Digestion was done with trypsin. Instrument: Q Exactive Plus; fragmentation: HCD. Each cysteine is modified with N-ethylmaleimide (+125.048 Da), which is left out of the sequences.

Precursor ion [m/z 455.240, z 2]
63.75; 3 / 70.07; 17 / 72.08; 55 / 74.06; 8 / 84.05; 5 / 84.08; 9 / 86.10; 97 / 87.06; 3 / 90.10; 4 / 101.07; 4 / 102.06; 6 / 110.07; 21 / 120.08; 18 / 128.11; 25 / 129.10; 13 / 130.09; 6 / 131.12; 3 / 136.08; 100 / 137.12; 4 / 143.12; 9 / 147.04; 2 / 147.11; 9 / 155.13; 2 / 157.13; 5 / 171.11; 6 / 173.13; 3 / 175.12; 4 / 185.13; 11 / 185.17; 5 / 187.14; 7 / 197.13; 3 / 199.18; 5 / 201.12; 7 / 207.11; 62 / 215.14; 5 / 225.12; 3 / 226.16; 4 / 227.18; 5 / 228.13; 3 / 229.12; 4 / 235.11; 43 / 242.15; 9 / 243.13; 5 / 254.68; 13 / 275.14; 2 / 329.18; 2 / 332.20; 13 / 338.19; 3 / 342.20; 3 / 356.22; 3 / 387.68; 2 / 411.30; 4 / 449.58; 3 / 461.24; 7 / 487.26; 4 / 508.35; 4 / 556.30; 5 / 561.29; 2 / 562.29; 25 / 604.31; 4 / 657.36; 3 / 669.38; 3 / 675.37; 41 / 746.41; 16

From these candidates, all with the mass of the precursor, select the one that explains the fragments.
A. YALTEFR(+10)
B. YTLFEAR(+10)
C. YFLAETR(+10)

A = YALTEFR(+10).

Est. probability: 99%
Assignments:
* 74.06 = imm(T)
* 84.05 = imm(E-18)
* 86.10 = imm(L/I)
* 102.06 = imm(E)
* 120.08 = imm(F)
* 136.08 = imm(Y)
* 185.13 = y1
* 187.14 = int(LT-28)
* 197.13 = int(LT-18)
* 207.11 = a2
* 215.14 = int(LT)
* 235.11 = b2
* 329.18 = y5-18^2
* 332.20 = y2
* 338.19 = y5^2
* 461.24 = y3
* 562.29 = y4
* 657.36 = y5-18
* 675.37 = y5
* 746.41 = y6